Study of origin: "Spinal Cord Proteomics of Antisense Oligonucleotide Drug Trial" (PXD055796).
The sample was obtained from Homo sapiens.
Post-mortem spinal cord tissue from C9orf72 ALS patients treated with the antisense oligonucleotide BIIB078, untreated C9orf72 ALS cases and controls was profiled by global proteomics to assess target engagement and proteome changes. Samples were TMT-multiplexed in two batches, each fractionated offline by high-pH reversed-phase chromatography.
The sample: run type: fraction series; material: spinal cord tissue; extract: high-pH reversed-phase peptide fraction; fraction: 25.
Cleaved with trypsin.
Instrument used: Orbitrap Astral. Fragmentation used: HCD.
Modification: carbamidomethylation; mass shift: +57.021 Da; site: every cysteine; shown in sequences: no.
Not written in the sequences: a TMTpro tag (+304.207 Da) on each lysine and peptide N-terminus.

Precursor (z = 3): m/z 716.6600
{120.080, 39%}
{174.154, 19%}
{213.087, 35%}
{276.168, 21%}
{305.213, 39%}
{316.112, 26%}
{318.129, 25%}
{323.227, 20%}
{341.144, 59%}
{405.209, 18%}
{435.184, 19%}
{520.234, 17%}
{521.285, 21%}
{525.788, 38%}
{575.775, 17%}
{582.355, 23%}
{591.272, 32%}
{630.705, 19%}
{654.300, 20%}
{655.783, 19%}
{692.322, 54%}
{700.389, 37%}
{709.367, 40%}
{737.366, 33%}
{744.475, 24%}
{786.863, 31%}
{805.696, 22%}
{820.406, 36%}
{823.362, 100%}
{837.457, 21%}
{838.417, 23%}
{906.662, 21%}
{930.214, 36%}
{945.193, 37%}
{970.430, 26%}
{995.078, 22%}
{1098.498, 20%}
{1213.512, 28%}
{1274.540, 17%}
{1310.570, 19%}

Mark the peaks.
120.080 [imm(F)], 213.087 [internal-PD], 276.168 [y2], 305.213 [tag ion], 316.112 [internal-ADE], 318.129 [internal-SET], 341.144 [internal-PDQ], 405.209 [y3], 520.234 [y4], 521.285 [b2], 591.272 [y5], 655.783 [y11++], 692.322 [y6], 709.367 [a4], 737.366 [b4], 820.406 [b5-H2O], 823.362 [y7], 838.417 [b5], 970.430 [y8], 1098.498 [y9], 1213.512 [y10], 1310.570 [y11]

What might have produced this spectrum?
ESSETPDQFMTADETR, probability 99%

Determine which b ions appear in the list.
b2, b4 and b5.